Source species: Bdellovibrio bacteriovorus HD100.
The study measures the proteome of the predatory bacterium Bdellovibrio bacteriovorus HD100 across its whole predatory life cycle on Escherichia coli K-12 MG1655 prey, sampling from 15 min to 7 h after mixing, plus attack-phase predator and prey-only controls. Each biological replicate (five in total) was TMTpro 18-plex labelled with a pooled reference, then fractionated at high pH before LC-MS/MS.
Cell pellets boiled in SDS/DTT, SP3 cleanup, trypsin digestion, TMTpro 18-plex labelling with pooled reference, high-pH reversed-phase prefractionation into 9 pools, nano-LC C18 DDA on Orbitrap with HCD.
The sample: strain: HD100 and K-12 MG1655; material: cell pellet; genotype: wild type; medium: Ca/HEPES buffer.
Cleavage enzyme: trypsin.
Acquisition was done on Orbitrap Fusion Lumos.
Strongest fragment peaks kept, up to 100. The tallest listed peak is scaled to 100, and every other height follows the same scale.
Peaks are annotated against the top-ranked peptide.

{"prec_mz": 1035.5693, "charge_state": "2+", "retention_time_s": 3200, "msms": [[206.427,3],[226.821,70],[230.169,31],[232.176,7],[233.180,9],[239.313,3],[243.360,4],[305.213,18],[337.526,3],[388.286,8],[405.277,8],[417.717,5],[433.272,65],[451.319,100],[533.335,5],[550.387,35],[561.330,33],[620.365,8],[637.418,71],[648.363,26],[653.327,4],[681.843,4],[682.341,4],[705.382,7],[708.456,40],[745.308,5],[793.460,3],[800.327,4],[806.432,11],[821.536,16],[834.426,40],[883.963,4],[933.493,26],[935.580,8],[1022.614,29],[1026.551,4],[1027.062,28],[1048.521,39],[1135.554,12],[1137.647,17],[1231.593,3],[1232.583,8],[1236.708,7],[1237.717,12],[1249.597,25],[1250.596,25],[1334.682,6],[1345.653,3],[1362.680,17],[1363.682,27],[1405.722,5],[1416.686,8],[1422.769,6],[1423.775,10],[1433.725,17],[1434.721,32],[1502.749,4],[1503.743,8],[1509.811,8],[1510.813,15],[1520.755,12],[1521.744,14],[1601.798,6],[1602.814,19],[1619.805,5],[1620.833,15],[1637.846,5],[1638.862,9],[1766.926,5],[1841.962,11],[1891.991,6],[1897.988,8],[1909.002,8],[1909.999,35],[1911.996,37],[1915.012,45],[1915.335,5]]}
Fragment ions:
451.32 y1 +K(+304.21)
550.39 y2 +V
637.42 y3 +S
708.46 y4 +A
821.54 y5 +L
935.58 y6 +N
1022.61 y7 +S
1137.65 y8 +D
1236.71 y9 +V
1422.77 y11 +GE
1509.81 y12 +S
433.27 b1 +(+304.21)-Q
561.33 b2 +Q
648.36 b3 +S
705.38 b4 +G
834.43 b5 +E
933.49 b6 +V
1048.52 b7 +D
1135.55 b8 +S
1249.60 b9 +N
1362.68 b10 +L
1433.73 b11 +A
1520.76 b12 +S
1619.81 b13 +V
1620.83 y13-17
1231.59 b9-18
1345.65 b10-17
1416.69 b11-17
1502.75 b12-18
1601.80 b13-18
405.28 a1
533.34 a2
620.37 a3
806.43 a5
1334.68 a10
1405.72 a11
1027.06 precursor-17^2+
305.21 intact tag
1250.60 b9 isotope
1363.68 b10 isotope
1423.78 y11 isotope
1510.81 y12 isotope
Peptide matches:
- (+304.21)-QQSGEVDSNLASVK(+304.21): 99%
Elemental formula: C75[13C]14H150N20[15N]4O31 | Precursor mass error: -0.5 ppm | Explained intensity: 66% | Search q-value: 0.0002 | Source protein: Outer membrane protein beta-barrel domain-containing protein (Bd0293, Q6MR08) | Location: 41-54 | Species: Bdellovibrio bacteriovorus | Precursor neutral mass: 2069.124 Da | Order taken from the database: none